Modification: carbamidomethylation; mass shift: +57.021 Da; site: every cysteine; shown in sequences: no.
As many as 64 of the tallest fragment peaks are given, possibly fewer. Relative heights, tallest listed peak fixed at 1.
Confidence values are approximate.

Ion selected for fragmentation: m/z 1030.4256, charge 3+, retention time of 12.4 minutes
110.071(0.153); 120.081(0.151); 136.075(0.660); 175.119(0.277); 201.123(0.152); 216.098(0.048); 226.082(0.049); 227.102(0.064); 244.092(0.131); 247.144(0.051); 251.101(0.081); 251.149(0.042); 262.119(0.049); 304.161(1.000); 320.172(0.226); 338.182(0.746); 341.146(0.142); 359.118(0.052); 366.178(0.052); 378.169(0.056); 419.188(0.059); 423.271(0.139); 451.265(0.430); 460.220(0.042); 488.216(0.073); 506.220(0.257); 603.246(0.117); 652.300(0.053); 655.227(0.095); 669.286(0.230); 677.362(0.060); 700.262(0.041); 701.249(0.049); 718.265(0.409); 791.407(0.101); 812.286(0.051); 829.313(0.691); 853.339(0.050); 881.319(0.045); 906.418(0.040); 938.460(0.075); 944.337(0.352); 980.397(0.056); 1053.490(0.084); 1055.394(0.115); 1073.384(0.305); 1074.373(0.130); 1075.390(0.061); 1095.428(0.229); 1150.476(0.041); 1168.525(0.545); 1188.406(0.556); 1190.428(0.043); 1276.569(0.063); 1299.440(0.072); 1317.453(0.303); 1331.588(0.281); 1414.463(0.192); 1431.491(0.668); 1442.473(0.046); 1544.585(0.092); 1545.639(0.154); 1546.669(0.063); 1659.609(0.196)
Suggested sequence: ISHIPENFDDYVDINEDEDCYSDER
Posterior probability: 0.99
Not ruled out: none close
Elemental formula: C130H185N33O53S
Calculated mass: 3088.2516 Da
Bonds covered: 21 of 24
Neutral mass: 3088.255 Da
Stretches of unproven order: I1-S2, P5-E6, F8-D9
Assignments: 110.071: Imm-H | 120.081: Imm-F | 136.075: Imm-Y | 175.119: y1 | 201.123: b2 | 216.098: internal EN-28 | 226.082: internal EN-18 | 227.102: internal PE | 244.092: internal EN | 251.101: internal YS | 251.149: internal HI | 262.119: internal NF | 304.161: y2 | 320.172: b3-18 | 338.182: b3 | 341.146: internal PEN | 359.118: internal NED | 378.169: internal DYV | 419.188: y3 | 423.271: a4 | 451.265: b4 | 488.216: internal PENF | 506.220: y4 | 669.286: y5 | 677.362: b6 | 718.265: internal PENFDD | 791.407: b7 | 812.286: y6-17 | 829.313: y6 | 944.337: y7 | 1053.490: b9 | 1073.384: y8 | 1168.525: b10 | 1188.406: y9 | 1299.440: y10-18 | 1317.453: y10 | 1331.588: b11 | 1414.463: y11-17 | 1431.491: y11 | 1544.585: y12 | 1659.609: y13

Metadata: Cell line proteomes, deep-scale with peptide fractionation; LC-MS/MS on an Orbitrap Fusion Lumos; reanalysed with MaxQuant. Peptides were generated by digestion with trypsin. Spectrometer: Orbitrap Fusion Lumos.